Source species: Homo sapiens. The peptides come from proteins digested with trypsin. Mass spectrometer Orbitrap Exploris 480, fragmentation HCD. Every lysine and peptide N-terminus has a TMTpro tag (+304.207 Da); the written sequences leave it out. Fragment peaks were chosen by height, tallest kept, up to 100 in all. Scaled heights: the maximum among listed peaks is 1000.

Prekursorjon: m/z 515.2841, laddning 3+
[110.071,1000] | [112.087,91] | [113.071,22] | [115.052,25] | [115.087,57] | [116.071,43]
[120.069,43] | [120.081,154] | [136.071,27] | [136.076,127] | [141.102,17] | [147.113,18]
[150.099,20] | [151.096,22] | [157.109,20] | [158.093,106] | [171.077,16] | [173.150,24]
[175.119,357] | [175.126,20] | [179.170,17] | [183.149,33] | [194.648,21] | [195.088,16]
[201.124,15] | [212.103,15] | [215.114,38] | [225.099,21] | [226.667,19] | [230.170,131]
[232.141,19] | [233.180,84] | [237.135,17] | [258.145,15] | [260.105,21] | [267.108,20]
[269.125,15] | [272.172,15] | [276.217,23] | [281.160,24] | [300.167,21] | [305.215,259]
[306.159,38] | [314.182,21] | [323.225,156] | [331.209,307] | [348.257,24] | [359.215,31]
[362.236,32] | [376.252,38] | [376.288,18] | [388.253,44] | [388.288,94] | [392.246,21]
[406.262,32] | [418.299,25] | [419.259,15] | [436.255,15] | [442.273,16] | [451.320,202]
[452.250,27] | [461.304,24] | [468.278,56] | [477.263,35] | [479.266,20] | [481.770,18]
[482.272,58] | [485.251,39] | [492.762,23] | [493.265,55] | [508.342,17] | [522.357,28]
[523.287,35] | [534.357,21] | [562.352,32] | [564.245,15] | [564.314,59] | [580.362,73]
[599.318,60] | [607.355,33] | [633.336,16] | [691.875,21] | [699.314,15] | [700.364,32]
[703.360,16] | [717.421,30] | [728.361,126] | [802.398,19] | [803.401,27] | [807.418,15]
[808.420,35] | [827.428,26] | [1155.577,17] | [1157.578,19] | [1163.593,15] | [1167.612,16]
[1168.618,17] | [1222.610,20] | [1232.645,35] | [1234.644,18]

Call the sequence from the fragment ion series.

The precursor ion at m/z 515.2841 carries charge 3+, so its neutral mass is 1542.830 Da.

y ions, from the C-terminus, starting at water plus a proton (19.018):
y1 451.320: +432.302 = K(+304.21)
y2 580.362: +129.042 = E
y3 717.421: +137.059 = H
Between the last y ion and the whole peptide (MH+): 826.42 = an unresolved gap

b series (read from the N-terminus; start 1.007, a proton):
b1 468.278: +467.271 = Y with the terminal +304.21
b2 599.318: +131.040 = M
b3 728.361: +129.043 = E
b4 827.428: +99.067 = V
MH+ - H2O - last b ion: 698.40 = an unresolved gap

The spectrum matches YMEVHEK, whose calculated mass is 1542.836 Da.

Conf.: confident
Peaks accounted for:
y1+	451.320
y2+	580.362
y3+	717.421
y3++	359.215
b1+	468.278
b2+	599.318
b3+	728.361
b4+	827.428
y2-H2O+	562.352
a3+	700.364
imm. H	110.071
imm. Y	136.076
cleaved tag	305.215